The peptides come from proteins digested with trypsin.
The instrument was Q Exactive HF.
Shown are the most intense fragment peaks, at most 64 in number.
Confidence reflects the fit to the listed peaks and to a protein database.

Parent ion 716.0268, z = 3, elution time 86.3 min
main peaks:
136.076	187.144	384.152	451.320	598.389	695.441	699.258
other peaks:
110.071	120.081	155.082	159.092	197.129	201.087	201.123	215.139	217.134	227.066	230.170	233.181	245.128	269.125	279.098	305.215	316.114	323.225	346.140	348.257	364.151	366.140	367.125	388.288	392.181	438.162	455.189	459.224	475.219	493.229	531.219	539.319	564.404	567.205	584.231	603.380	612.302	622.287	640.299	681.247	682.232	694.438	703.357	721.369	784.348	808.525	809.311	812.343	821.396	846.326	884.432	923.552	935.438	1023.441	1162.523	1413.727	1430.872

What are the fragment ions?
[(451.320, "y1+ +K(+304.21)"), (598.389, "y2+ +F"), (695.441, "y3+ +P"), (808.525, "y4+ +L"), (923.552, "y5+ +D"), (215.139, "b2+ +TL"), (493.229, "b4+ +YD"), (640.299, "b5+ +F"), (1023.441, "b9+"), (197.129, "b2-H2O+"), (475.219, "b4-H2O+"), (622.287, "b5-H2O+"), (187.144, "a2+"), (612.302, "a5+"), (155.082, "internal PG"), (201.087, "internal AE"), (217.134, "internal FP-CO"), (245.128, "internal FP"), (269.125, "internal PGN"), (279.098, "internal YD"), (316.114, "internal DAE"), (384.152, "internal PGND"), (392.181, "internal LYD"), (455.189, "internal PGNDA"), (584.231, "internal PGNDAE"), (120.081, "immonium F"), (136.076, "immonium Y"), (305.215, "intact tag")]

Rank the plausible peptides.
TLYDFPGNDAEDLPFK(+304.21) (0.99)

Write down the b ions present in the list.
b2, b4, b5 and b9.

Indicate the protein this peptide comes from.
Crk-like protein (Crkl, Q5U2U2), residues 130 to 145.